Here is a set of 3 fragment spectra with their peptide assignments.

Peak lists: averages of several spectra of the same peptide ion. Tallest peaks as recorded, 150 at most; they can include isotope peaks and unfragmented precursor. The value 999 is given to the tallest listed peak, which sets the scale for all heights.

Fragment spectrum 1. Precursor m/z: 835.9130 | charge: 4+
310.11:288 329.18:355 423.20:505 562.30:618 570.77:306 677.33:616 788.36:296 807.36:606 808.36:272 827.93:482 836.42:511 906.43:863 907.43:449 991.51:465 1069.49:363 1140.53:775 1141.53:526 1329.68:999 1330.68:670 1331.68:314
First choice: DHGLPATDVYAMAQVEGAGKPLSNLQN[Deamidated]GQMVK (fairly confident)
Modifications: deamidation on N27; Formula: C143H230N40O48S2; Theoretical neutral mass: 3339.6228 Da; Share of listed intensity explained: 87%; Taxon: Escherichia coli
Assignments:
mz,ion
310.11,b3
423.20,b4
562.30,y5
570.77,b11 2+
677.33,y6
788.36,y7-NH3
807.36,b8
808.36,b8 M+1
906.43,b9
907.43,b9 M+1
991.51,y19-NH3 2+
1069.49,b10
1140.53,b11
1141.53,b11 M+1
1329.68,y12
1330.68,y12 M+1
1331.68,y12 M+2

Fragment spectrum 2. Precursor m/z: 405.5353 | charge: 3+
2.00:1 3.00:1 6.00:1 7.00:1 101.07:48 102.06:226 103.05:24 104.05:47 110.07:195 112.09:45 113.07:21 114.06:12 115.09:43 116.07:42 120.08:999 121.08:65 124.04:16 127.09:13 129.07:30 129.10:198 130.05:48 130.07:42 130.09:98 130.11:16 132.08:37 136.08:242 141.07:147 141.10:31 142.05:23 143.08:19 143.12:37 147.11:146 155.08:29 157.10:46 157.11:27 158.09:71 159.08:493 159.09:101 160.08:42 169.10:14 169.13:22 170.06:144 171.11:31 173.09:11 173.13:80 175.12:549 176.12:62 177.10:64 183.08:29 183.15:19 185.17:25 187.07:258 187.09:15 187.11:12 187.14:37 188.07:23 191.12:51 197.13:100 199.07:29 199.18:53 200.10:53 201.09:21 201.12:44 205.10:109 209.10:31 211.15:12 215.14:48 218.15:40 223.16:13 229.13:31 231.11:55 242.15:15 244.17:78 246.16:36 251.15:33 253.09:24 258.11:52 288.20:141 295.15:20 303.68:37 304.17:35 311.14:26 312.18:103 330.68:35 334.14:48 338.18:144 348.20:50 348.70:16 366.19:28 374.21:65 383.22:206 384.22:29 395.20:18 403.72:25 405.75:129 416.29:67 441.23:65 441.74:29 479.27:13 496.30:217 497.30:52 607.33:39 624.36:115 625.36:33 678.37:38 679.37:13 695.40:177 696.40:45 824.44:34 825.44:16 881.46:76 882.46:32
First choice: DAFGEAQLAHR (confident)
Modifications: none; Formula: C52H79N17O17; Theoretical neutral mass: 1213.5840 Da; Share of listed intensity explained: 61%; Taxon: Escherichia coli
Assignments:
mz,ion
101.07,immonium Q
102.06,immonium E
110.07,immonium H
112.09,immonium R-NH3
120.08,immonium F
121.08,immonium F M+1
157.11,y1-H2O
158.09,y1-NH3
159.08,a2
160.08,a2 M+1
173.09,internal EA-CO
175.12,y1
176.12,y1 M+1
177.10,internal FG-CO
183.08,internal EA-H2O
187.07,b2
200.10,internal AQ
201.09,internal EA
205.10,internal FG
209.10,internal AH
242.15,internal QL
258.11,internal GEA
295.15,y2-NH3
304.17,y5-NH3 2+
312.18,y2
334.14,b3
348.20,y6 2+
348.70,y6 2+ M+1
366.19,y3-NH3
383.22,y3
384.22,internal AQLA
403.72,y7-H2O 2+
441.23,y8 2+
441.74,y8 2+ M+1
479.27,y4-NH3
496.30,y4
497.30,y4 M+1
607.33,y5-NH3
624.36,y5
625.36,y5 M+1
678.37,y6-NH3
679.37,y6-NH3 M+1
695.40,y6
696.40,y6 M+1
824.44,y7
825.44,y7 M+1
881.46,y8
882.46,y8 M+1

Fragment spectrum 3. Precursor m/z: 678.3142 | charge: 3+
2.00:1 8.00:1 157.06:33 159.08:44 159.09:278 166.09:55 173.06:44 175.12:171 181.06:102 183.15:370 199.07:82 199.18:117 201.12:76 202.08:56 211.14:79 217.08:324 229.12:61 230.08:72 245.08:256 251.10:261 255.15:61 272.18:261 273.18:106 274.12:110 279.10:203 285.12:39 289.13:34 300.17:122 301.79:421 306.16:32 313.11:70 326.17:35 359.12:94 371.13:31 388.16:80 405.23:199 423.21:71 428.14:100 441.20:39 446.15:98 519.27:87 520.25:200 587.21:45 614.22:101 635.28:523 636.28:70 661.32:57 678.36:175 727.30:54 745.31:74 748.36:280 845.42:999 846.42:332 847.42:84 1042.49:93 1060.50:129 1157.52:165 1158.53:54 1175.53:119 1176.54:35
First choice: DENSWLIDGGTPIDDVMR (confident)
Modifications: none; Formula: C86H133N23O32S; Theoretical neutral mass: 2031.9208 Da; Share of listed intensity explained: 76%; Taxon: Escherichia coli
Assignments:
mz,ion
159.08,internal GT
159.09,immonium W
173.06,internal DG
175.12,y1
183.15,internal PI-CO
201.12,internal ID-CO
202.08,internal NS
211.14,internal PI
217.08,a2
229.12,internal ID
230.08,internal DGG
245.08,b2
272.18,internal WL-CO
273.18,internal WL-CO M+1
274.12,internal SW
289.13,y2-NH3
300.17,internal WL
306.16,y2
326.17,internal PID
359.12,b3
388.16,internal NSW
405.23,y3
423.21,y7 2+
428.14,b4-H2O
441.20,internal PIDD
446.15,b4
520.25,y4
614.22,b5-H2O
635.28,y5
636.28,y5 M+1
727.30,b6-H2O
745.31,b6
748.36,y6
845.42,y7
846.42,y7 M+1
847.42,y7 M+2
1042.49,y10-H2O
1157.52,y11-H2O
1158.53,y11-H2O M+1
1175.53,y11
1176.54,y11 M+1

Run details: Organism: Escherichia coli. Frag. method: HCD.